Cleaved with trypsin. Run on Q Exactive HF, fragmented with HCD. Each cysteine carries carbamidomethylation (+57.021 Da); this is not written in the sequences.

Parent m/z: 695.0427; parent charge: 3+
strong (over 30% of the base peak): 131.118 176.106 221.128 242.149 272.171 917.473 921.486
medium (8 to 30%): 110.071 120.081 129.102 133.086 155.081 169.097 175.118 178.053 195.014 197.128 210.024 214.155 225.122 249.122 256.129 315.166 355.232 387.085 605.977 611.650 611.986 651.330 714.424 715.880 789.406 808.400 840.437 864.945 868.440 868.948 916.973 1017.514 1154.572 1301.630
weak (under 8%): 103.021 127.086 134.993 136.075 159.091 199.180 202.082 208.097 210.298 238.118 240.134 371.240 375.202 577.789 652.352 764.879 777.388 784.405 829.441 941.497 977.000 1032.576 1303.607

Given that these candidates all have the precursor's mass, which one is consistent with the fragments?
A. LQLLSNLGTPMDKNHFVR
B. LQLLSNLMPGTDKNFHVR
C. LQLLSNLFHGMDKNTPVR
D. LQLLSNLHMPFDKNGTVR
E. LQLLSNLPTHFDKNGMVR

Option C, LQLLSNLFHGMDKNTPVR. The b and y ions that match come to 9 for A, 9 for B, 15 for C, 10 for D and 9 for E.

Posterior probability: 99%
Interpreted peaks:
242.149 → b2+
921.486 → y16++
120.081 → imm. F
355.232 → b3+
1017.514 → y9+
225.122 → b2-NH3+
808.400 → y14++
1154.572 → y10+
864.945 → y15++
714.424 → y6+
110.071 → imm. H
175.118 → y1+
651.330 → y11++
214.155 → a2+
1301.630 → y11+
197.128 → internal-PV
315.166 → internal-LSN
371.240 → y3+
577.789 → y10++
829.441 → y7+
977.000 → y17-NH3++
375.202 → internal-NLF
202.082 → internal-SN
764.879 → y13++